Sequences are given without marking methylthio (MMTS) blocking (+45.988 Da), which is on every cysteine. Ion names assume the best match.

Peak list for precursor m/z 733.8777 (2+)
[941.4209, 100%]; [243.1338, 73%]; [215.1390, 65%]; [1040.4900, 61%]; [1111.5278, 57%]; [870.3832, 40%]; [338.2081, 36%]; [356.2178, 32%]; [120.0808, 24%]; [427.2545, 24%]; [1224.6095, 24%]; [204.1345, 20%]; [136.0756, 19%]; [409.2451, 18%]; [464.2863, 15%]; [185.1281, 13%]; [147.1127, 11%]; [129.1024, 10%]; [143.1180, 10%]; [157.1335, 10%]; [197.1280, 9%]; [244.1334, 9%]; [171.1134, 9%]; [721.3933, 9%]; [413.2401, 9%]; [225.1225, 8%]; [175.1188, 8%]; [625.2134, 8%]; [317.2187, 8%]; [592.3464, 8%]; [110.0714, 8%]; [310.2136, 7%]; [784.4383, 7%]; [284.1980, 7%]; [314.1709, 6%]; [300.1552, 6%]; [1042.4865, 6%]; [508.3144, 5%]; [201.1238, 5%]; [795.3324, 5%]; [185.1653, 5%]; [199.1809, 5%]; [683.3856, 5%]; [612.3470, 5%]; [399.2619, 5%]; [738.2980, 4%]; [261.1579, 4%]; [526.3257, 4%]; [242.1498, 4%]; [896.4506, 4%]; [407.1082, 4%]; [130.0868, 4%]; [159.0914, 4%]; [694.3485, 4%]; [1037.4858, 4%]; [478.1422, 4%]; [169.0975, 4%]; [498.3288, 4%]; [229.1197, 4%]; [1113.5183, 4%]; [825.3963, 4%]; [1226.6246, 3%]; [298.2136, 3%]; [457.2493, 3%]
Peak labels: 120.08 -> immonium F; 129.10 -> y1-18; 130.09 -> y1-17; 143.12 -> AV-28 internal; 147.11 -> y1; 157.13 -> LA-28 internal; 171.11 -> AV internal; 185.13 -> LA internal; 204.13 -> y2; 215.14 -> a2; 225.12 -> b2-18; 242.15 -> AVA internal; 243.13 -> b2; 261.16 -> FL internal; 284.20 -> LAV internal; 298.21 -> LLA internal; 317.22 -> y3; 338.21 -> b3-18; 356.22 -> b3; 399.26 -> a4; 407.11 -> CEQ internal; 409.25 -> b4-18; 427.25 -> b4; 464.29 -> y4; 478.14 -> ACEQ internal; 498.33 -> a5; 508.31 -> b5-18; 526.33 -> b5; 592.35 -> y5; 721.39 -> y6; 870.38 -> y7; 941.42 -> y8; 1040.49 -> y9; 1111.53 -> y10; 1224.61 -> y11
Best match: ELLAVACEQFLGK (0.99)
Mods: only the fixed ones
Chemical formula: C65H107N15O19S2
Intensity explained: 81%
Cleavages seen: 11 of 12
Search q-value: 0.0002
Protein: Flotillin-2 (Flot2, Q9Z2S9)
Protein's organism: Rattus norvegicus
Observed mass: 1465.741 Da
Residues whose order the peaks leave open: E1-L2

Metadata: This one is from Rattus norvegicus. Conditions of this sample: strain: BXH6 recombinant inbred; material: liver; genotype: wild type. Enzyme used for proteolysis: trypsin. Mass spectrometer Orbitrap Exploris 480, fragmentation HCD.